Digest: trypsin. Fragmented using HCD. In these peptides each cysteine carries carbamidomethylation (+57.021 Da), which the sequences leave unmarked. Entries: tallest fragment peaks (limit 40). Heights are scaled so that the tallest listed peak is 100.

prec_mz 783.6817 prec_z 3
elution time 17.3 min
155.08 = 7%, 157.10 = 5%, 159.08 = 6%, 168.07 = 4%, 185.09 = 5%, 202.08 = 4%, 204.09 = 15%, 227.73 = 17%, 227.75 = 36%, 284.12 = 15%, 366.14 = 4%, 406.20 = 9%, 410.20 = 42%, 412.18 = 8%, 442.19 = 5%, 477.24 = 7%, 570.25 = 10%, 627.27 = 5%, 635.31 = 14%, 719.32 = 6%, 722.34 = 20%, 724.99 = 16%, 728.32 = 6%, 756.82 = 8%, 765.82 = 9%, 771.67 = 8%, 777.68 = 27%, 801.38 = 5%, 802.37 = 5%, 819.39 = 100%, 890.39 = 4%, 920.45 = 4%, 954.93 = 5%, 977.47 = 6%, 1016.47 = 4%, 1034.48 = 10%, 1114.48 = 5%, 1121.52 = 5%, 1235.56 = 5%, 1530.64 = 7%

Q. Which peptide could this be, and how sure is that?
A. ASPGEQGTGGSGQGGSGGTPSGTAGSSR, confident, 99%

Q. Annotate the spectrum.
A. internal-PG 155.08, internal-SP-CO 157.10, b(2) 159.08, internal-SP 185.09, internal-GGS 202.08, internal-PGE 284.12, y(4) 406.20, y(9)²⁺ 410.20, internal-PGEQ 412.18, b(5) 442.19, y(5) 477.24, b(6) 570.25, b(7) 627.27, y(7) 635.31, y(8) 722.34, b(8) 728.32, p-H2O³⁺ 777.68, y(9)-H2O 801.38, y(9)-NH3 802.37, y(9) 819.39, y(22)²⁺ 890.39, y(10) 920.45, y(11) 977.47, y(12)-H2O 1016.47, y(12) 1034.48, b(13) 1114.48, y(13) 1121.52, y(15) 1235.56, b(19) 1530.64

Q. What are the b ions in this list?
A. b2, b5, b6, b7, b8, b13 and b19.

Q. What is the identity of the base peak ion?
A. The annotation at m/z 819.39 is y(9), which stands for the last 9 residues (PSGTAGSSR), charge 1+.